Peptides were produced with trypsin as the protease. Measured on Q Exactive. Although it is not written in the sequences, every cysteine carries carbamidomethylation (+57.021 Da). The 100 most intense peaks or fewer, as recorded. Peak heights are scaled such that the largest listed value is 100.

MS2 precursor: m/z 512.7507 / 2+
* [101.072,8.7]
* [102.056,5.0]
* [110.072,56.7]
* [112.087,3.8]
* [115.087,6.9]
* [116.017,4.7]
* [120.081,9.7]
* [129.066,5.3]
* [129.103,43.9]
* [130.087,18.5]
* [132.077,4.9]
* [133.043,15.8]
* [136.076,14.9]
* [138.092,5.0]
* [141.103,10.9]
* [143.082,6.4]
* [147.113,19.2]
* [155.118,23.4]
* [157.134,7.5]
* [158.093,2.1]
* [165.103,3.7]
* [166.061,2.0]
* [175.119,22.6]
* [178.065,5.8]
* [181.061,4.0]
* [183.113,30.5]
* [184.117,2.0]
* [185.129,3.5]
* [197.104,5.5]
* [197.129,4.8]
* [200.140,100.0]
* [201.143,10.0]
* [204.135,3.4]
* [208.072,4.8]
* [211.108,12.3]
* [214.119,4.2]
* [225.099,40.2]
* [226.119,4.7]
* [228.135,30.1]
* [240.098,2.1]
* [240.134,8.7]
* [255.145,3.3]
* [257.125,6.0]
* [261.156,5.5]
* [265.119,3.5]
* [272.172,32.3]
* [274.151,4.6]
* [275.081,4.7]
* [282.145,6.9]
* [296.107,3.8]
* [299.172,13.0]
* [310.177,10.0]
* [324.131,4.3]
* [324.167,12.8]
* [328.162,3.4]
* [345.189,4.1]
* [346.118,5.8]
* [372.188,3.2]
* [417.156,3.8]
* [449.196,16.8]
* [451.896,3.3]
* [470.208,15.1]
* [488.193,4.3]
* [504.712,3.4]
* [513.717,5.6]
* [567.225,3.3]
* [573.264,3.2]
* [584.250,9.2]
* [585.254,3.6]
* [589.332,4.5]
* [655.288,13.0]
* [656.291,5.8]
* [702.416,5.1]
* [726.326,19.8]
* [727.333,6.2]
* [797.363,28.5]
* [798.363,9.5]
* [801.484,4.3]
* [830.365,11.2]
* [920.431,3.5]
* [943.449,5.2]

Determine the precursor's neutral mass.
Mass (neutral) 1023.487 Da, computed as (m/z − 1.00728) × 2.

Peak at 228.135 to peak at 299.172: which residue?
The distance between the peaks is 71.037, which fits the residue mass of alanine (A), 71.037.

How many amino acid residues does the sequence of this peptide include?
Residues: 9.

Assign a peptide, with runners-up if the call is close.
NLAAANCYK (prob. 99%)

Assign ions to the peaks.
a2 200.140
y1-H2O 129.103
b2 228.135
y7 797.363
y6 726.326
y1 147.113
y1-NH3 130.087
imm(C(cam)) 133.043
y3 470.208
imm(Y) 136.076
b3 299.172
y5 655.288
b2-NH3 211.108
y2 310.177
a2 iso1 201.143
y7 iso1 798.363
y4 584.250
b3-NH3 282.145
y6 iso1 727.333
int. AAN 257.125
y5 iso1 656.291
int. ANC 346.118
int. AAA 214.119
int. AANC 417.156
y4 iso1 585.254
int. AAAN 328.162
y4-NH3 567.225